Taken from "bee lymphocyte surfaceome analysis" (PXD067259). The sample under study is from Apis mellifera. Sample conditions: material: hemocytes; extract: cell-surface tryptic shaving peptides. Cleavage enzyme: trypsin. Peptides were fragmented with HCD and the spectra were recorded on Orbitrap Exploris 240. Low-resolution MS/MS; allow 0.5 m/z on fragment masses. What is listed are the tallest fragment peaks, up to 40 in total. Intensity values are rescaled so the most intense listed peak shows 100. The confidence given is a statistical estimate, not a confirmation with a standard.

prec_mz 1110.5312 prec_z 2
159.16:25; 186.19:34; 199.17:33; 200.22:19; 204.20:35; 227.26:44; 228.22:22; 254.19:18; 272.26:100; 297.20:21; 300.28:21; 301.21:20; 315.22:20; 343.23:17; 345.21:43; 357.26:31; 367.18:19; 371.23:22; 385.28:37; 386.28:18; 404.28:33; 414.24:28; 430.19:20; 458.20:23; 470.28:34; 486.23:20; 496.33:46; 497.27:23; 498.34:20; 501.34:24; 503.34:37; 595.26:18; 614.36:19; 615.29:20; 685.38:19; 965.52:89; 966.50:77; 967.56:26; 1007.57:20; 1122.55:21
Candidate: TGILLEENDIDDEMEVGTVK
Match confidence: high
Mods: none
Calculated mass: 2219.0515 Da
Share of listed intensity explained: 35%
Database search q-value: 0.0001
Protein's organism: Apis mellifera
Order taken from the database: T1-G2, E6-I10, D12-E15, G17-K20
Interpreted peaks: 404.28 y4 | 503.34 y5 | 1007.57 y9 | 1122.55 y10 | 159.16 b2 | 272.26 b3 | 385.28 b4 | 498.34 b5 | 486.23 y5-NH3 | 614.36 y6-H2O | 615.29 y6-NH3 | 254.19 b3-H2O | 367.18 b4-H2O | 357.26 a4